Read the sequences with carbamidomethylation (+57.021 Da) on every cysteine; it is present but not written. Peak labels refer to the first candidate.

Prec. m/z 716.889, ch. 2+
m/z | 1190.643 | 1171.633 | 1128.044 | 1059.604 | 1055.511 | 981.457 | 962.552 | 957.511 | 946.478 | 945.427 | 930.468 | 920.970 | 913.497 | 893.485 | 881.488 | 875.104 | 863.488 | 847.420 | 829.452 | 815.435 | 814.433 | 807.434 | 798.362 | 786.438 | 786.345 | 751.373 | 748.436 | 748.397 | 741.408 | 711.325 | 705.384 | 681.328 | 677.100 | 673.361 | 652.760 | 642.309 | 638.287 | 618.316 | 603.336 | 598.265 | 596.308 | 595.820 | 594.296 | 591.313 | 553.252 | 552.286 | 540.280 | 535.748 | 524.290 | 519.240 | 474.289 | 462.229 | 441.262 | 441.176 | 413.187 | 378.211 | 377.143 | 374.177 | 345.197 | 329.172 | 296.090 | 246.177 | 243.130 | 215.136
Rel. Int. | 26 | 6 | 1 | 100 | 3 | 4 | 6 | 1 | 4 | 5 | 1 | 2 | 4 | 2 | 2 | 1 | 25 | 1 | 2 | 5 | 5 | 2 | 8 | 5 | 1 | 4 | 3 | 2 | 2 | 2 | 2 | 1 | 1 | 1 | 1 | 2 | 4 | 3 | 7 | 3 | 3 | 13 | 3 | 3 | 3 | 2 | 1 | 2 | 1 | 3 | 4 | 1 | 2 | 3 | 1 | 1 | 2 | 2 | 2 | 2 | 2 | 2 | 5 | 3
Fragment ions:
y2: 246.177
y4: 474.289
y5: 603.336
y7: 863.488
y8: 962.552
y9: 1059.604
y10: 1190.643
y10²⁺: 595.820
b2: 243.130
b3: 374.177
b5-H2O: 552.286
a2: 215.136
internal FLEE: 519.240
Top candidate: EIMPVFLEEVVK
Assignment confidence: 0.99
Modifications: none
Elemental formula: C67H109N13O19S
Backbone bonds with an ion: 7 of 11
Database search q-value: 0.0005
Observed mass: 1431.763 Da
Stretches of unproven order: E1-I2, F6-L7, E9-V10, V11-K12

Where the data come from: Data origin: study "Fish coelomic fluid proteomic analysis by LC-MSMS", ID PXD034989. Protease used: trypsin. Instrument | timsTOF Pro.